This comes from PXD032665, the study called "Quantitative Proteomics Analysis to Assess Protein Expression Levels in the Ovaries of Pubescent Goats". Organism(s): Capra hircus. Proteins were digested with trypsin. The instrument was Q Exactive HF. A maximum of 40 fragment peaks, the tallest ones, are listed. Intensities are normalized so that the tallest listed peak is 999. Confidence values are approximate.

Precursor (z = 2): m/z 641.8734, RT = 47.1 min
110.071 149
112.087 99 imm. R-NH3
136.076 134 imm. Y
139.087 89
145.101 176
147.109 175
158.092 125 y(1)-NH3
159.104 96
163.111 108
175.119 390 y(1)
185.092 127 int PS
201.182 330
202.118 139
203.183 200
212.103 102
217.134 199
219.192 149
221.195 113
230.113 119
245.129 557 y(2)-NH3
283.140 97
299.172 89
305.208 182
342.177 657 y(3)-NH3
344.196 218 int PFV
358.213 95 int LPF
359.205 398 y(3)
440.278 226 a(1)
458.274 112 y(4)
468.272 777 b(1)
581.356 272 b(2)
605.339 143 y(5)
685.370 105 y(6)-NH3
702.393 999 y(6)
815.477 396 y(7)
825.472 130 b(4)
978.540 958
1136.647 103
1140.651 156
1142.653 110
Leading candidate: [iTRAQ8plex]-YLPFVPSR
Conf.: 99%
Precursor error: -5.1 ppm
Bond coverage: 6 of 7
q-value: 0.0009
Neutral mass: 1281.732 Da
Residues whose order the peaks leave open: P6-S7